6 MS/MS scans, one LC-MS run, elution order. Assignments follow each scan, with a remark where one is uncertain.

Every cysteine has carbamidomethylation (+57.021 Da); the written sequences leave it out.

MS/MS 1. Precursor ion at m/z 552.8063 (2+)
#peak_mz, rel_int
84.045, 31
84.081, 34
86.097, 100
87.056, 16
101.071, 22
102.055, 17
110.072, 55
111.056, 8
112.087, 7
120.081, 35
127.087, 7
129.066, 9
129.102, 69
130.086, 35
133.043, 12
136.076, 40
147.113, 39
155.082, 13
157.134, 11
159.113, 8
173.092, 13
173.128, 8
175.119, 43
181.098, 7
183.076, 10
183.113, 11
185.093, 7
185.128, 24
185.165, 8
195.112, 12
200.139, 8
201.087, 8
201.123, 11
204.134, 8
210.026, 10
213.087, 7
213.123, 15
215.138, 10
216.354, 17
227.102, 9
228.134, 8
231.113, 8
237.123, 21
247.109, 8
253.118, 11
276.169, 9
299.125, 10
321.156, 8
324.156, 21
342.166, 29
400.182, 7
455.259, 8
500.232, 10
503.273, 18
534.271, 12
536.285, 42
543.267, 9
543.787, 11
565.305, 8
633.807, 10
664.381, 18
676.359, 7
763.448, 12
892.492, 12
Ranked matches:
* [+26.0157]-VSEVKPTYR (toss-up)
Fragment matches: [(175.119, "y1"), (536.285, "y4"), (664.381, "y5"), (763.448, "y6"), (892.492, "y7"), (213.123, "b2"), (342.166, "b3"), (321.156, "y2-NH3"), (195.112, "b2-H2O"), (324.156, "b3-H2O"), (185.128, "a2"), (84.045, "imm. E-H2O"), (84.081, "imm. K-NH3"), (102.055, "imm. E"), (112.087, "imm. R-NH3"), (136.076, "imm. Y")]

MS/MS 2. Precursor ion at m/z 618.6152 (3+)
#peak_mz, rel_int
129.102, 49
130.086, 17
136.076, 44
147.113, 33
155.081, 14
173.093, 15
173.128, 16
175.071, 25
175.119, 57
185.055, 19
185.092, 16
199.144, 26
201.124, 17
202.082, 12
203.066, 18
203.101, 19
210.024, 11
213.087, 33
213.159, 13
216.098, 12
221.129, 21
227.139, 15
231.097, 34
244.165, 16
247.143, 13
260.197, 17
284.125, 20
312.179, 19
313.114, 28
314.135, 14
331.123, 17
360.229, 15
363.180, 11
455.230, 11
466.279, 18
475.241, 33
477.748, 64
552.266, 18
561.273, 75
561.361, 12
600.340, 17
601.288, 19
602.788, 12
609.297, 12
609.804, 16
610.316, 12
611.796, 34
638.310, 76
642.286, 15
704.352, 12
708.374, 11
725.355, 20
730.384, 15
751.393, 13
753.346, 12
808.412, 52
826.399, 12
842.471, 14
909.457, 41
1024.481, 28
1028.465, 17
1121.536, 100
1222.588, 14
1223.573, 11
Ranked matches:
* DSQATETPDTGLYYHR (near certain)
Formula: C79H116N22O30; Precursor mass error: +0.5 ppm; Explained intensity: 60%; Bond coverage: 12 of 15
Fragment matches: [(175.119, "y1"), (312.179, "y2"), (475.241, "y3"), (638.310, "y4"), (751.393, "y5"), (808.412, "y6"), (909.457, "y7"), (455.230, "y7 2+"), (1024.481, "y8"), (1121.536, "y9"), (561.273, "y9 2+"), (1222.588, "y10"), (611.796, "y10 2+"), (826.399, "y14 2+"), (203.066, "b2"), (331.123, "b3"), (552.266, "y9-H2O 2+"), (602.788, "y10-H2O 2+"), (753.346, "y13-H2O 2+"), (185.055, "b2-H2O"), (313.114, "b3-H2O"), (175.071, "a2"), (155.081, "int. AT-H2O"), (173.093, "int. AT"), (185.092, "int. PD-CO"), (203.101, "int. TE-CO"), (213.087, "int. PD"), (216.098, "int. SQ"), (231.097, "int. TE"), (314.135, "int. TPD"), (136.076, "imm. Y")]

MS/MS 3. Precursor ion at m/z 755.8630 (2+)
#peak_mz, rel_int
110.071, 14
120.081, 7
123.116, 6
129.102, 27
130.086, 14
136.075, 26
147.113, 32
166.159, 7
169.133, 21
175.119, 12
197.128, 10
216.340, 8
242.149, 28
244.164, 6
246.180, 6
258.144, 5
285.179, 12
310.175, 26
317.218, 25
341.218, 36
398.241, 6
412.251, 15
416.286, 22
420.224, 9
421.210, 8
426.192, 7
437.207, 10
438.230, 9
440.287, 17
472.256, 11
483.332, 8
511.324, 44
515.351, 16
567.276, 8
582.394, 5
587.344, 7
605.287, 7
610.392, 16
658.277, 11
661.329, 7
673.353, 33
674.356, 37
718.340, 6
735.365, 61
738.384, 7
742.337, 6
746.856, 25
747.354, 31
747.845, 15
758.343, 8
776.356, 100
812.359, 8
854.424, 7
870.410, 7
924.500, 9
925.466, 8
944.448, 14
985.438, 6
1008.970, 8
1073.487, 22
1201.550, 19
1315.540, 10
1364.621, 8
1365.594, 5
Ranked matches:
* [+42.0106]-SREVFDPAEQYK (long shot)
Fragment matches: [(147.113, "y1"), (310.175, "y2"), (438.230, "y3"), (567.276, "y4"), (735.365, "y6"), (661.329, "b5"), (776.356, "b6"), (437.207, "b7 2+"), (944.448, "b8"), (1073.487, "b9"), (1201.550, "b10"), (129.102, "y1-H2O"), (130.086, "y1-NH3"), (420.224, "y3-H2O"), (421.210, "y3-NH3"), (718.340, "y6-NH3"), (758.343, "b6-H2O"), (746.856, "parent-H2O 2+"), (747.354, "parent-NH3 2+"), (120.081, "imm. F"), (136.075, "imm. Y")]

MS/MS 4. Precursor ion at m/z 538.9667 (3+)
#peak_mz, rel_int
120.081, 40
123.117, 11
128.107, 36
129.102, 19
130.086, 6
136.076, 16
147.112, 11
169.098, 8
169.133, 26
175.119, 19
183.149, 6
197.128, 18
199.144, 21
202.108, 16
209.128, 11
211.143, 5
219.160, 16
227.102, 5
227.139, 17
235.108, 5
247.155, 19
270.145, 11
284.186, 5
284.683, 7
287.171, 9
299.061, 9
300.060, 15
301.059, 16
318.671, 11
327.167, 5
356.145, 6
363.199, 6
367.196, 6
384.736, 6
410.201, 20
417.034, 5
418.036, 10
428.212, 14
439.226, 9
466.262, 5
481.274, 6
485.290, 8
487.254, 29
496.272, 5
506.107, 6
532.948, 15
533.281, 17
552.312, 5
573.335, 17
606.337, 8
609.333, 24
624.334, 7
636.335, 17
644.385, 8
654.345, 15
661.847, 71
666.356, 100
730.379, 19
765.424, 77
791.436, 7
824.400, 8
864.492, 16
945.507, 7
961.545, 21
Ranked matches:
* [+42.0106]-LAPATGTPVVGGLTYR (likely)
Fragment matches: [(175.119, "y1"), (439.226, "y3"), (552.312, "y4"), (609.333, "y5"), (666.356, "y6"), (765.424, "y7"), (864.492, "y8"), (961.545, "y9"), (481.274, "y9 2+"), (227.139, "b2"), (496.272, "b5"), (654.345, "b7"), (209.128, "b2-H2O"), (636.335, "b7-H2O"), (128.107, "a1"), (199.144, "a2"), (169.098, "int. AP"), (169.133, "int. PV-CO"), (197.128, "int. PV"), (270.145, "int. PAT"), (327.167, "int. PATG"), (428.212, "int. PATGT"), (136.076, "imm. Y")]

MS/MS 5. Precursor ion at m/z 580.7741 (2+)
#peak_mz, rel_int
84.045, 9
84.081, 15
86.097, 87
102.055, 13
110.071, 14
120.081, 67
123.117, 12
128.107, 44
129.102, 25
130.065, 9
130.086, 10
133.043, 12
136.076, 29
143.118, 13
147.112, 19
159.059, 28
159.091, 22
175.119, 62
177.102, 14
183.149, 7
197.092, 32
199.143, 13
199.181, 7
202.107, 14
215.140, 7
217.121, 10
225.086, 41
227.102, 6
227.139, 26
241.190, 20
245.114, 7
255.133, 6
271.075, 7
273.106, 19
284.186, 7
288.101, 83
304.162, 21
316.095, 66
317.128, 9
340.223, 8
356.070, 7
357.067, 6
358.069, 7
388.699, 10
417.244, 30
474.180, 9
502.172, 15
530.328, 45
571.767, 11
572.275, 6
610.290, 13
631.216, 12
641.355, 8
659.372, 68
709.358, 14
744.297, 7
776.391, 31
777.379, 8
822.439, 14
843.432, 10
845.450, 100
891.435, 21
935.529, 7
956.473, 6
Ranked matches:
* [+26.0157]-CEWELLER (very likely)
Precursor mass error: +0.4 ppm; Explained intensity: 52%; Bond coverage: 6 of 7
Fragment matches: [(175.119, "y1"), (304.162, "y2"), (417.244, "y3"), (530.328, "y4"), (659.372, "y5"), (845.450, "y6"), (316.095, "b2"), (502.172, "b3"), (631.216, "b4"), (744.297, "b5"), (641.355, "y5-H2O"), (956.473, "y7-H2O"), (159.059, "a1"), (288.101, "a2"), (474.180, "a3"), (571.767, "parent-H2O 2+"), (84.045, "imm. E-H2O"), (86.097, "imm. L/I"), (102.055, "imm. E"), (133.043, "imm. C(cam)"), (159.091, "imm. W")]

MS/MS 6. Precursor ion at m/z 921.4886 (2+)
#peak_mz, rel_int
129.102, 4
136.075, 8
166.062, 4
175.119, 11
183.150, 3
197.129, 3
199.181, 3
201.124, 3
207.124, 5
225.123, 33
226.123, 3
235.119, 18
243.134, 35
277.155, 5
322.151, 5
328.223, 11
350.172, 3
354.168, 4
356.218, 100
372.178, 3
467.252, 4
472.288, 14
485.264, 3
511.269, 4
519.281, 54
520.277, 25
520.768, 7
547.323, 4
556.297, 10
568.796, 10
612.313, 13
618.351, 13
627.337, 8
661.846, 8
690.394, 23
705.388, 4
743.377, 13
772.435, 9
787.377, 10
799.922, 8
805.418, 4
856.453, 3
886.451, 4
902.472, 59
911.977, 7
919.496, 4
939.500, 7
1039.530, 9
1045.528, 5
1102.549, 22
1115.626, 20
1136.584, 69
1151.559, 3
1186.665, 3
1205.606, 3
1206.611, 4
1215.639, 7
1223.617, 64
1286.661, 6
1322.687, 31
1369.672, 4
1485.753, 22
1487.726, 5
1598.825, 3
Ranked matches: no confident match

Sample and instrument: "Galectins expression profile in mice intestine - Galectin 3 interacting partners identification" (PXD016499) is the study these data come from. Sampled organism(s): Mus musculus. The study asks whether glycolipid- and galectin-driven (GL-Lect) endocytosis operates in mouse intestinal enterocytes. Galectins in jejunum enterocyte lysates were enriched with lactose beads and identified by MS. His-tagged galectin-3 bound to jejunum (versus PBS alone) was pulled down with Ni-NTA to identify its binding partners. Conditions of this sample: strain: C57BL/6; material: jejunum enterocytes. enzyme=trypsin. Fragmented using HCD.